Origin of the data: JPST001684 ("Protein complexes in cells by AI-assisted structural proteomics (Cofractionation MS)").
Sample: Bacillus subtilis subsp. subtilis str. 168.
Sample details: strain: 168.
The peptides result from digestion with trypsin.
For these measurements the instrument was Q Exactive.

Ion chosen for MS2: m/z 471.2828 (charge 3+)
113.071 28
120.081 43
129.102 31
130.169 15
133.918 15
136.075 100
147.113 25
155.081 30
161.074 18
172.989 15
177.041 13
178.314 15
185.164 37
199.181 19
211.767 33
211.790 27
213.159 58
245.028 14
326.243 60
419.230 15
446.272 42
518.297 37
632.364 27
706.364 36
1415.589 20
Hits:
* VILIPGIGMVNTGK - high, 90%
PTMs: none
Calculated mass: 1410.8269 Da
Cleavages seen: 6 of 13
Observed mass: 1410.827 Da
Matched peaks: 326.243 [b3]; 213.159 [b2]; 185.164 [a2]; 518.297 [y5]; 706.364 [y7]; 129.102 [y1-18]; 147.113 [y1]; 419.230 [y4]